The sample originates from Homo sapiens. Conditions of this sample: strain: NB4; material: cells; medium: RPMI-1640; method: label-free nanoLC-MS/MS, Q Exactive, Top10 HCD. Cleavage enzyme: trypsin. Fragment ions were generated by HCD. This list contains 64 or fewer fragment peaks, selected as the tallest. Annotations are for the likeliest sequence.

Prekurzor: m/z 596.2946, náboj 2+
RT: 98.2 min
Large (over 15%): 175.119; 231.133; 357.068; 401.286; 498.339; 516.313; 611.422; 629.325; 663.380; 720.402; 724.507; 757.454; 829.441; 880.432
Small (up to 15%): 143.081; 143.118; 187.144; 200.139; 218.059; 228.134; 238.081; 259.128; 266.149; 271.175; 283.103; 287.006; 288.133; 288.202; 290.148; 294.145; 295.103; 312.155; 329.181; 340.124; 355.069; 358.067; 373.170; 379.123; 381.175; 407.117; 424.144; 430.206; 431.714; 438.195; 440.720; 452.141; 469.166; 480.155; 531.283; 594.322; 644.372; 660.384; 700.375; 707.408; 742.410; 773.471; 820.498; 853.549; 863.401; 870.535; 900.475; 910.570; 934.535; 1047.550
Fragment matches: 175.119 y1 | 271.175 y2-NH3 | 288.202 y2 | 294.145 b3-H2O | 312.155 b3 | 401.286 y3 | 431.714 y7-H2O 2+ | 440.720 y7 2+ | 480.155 int(C[Carbamidomethyl]GFD) | 516.313 y4 | 663.380 y5 | 720.402 y6 | 863.401 y7-NH3 | 880.432 y7
Top candidate: [Gln->pyro-Glu]-QTVC[Carbamidomethyl]GFDLLR
Probability: 0.99
Modifications: cyclisation to pyroglutamate on the N-terminus and carbamidomethylation on C4
Calculated mass: 1190.5754 Da
Observed mass: 1190.575 Da
Residues whose order the peaks leave open: Q1-V3